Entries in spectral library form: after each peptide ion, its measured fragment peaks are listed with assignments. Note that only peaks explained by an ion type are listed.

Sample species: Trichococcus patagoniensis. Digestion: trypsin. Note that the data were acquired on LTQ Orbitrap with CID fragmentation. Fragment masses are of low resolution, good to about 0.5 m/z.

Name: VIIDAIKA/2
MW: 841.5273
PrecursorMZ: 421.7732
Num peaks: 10
185.1 8 a2
213.0 20 b2
326.0 2 b3
331.1 1 y3
377.2 6 b7^2+
511.9 5 b5
517.1 10 y5
625.1 18 b6
630.2 100 y6
743.2 2 y7
Estimated confidence: 99%

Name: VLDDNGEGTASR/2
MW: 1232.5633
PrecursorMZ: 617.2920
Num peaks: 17
212.9 18 b2
262.1 17 y2
333.3 16 y3
434.4 13 y4
491.2 39 y5
511.2 17 y10^2+
540.0 15 b5-NH3
567.7 27 y11^2+
608.4 94 parent-H2O^2+
677.4 44 y7
726.2 18 b7-NH3
791.3 20 y8
906.5 26 y9
1003.3 16 y10-H2O
1004.2 11 y10-H2O isotope
1021.3 100 y10
1041.3 9 b11-H2O
Estimated confidence: 99%

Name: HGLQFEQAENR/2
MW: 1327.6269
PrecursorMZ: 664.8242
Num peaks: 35
195.1 25 b2
272.2 14 y2-NH3
289.1 30 y2
290.3 51 b3-H2O
308.1 19 b3
418.2 11 y3 or b4-H2O
436.2 20 b4
437.0 5 b4 isotope
489.3 19 y4
555.3 5 a5
583.2 29 b5
596.2 8 y10^2+
599.4 5 y5-H2O
617.3 31 y5
618.2 8 y5 isotope
655.8 100 parent-H2O^2+
694.1 6 b6-H2O
695.4 7 b6-NH3
712.1 31 b6
713.2 7 b6 isotope
746.1 33 y6
840.3 20 b7
841.4 6 b7 isotope
893.3 66 y7
894.5 18 y7 isotope
911.3 16 b8
1003.4 23 y8-H2O
1021.3 48 y8
1040.3 75 b9
1041.2 17 b9 isotope
1134.5 83 y9
1135.5 28 y9 isotope
1154.3 14 b10
1155.2 5 b10 isotope
1191.3 98 y10
Estimated confidence: 99%

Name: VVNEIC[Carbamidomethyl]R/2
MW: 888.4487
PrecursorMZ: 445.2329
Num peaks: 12
171.0 10 a2
175.0 3 y1
199.0 18 b2
313.1 4 b3
335.1 9 y2
346.0 9 y5^2+
435.9 24 parent-H2O^2+
448.1 3 y3
555.2 4 b5
577.1 8 y4
691.3 100 y5
790.3 3 y6
Estimated confidence: 99%